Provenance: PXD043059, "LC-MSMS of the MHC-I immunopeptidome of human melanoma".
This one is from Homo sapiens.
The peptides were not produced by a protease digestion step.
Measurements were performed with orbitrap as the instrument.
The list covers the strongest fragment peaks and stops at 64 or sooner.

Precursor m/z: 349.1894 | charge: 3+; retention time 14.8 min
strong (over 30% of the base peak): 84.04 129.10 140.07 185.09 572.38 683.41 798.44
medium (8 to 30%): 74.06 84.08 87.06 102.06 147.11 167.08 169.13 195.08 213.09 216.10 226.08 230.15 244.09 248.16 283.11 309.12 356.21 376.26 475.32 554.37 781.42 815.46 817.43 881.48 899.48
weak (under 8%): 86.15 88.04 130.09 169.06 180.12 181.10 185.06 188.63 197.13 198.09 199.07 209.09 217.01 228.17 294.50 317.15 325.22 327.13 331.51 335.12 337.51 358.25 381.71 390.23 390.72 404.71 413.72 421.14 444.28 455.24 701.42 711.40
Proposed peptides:
#1 ETNEPVKTK	99%
Elemental formula: C44H76N12O17 | Monoisotopic mass: 1044.5451 Da | Error: +1.2 ppm | Explained intensity: 72% | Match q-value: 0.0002 | Protein: X-ray repair cross-complementing protein 6 (XRCC6, P12956) | Species: Homo sapiens | Neutral mass: 1044.546 Da | Residues whose order the peaks leave open: E1-T2
Assignments:
147.11: y1
74.06: y1^2
248.16: y2
376.26: y3
188.63: y3^2
475.32: y4
572.38: y5
701.42: y6
815.46: y7
129.10: y1-H2O
130.09: y1-NH3
230.15: y2-H2O
358.25: y3-H2O
180.12: y3-NH3^2
554.37: y5-H2O
683.41: y6-H2O
798.44: y7-NH3
899.48: y8-NH3
213.09: b2-H2O
327.13: b3-H2O
102.06: a1
317.15: a3
169.13: internal PV-CO
197.13: internal PV
198.09: internal TN-H2O
216.10: internal TN
226.08: internal NE-H2O
228.17: internal VK
244.09: internal NE
325.22: internal PVK
84.04: Imm-E-H2O
84.08: Imm-K-NH3
87.06: Imm-N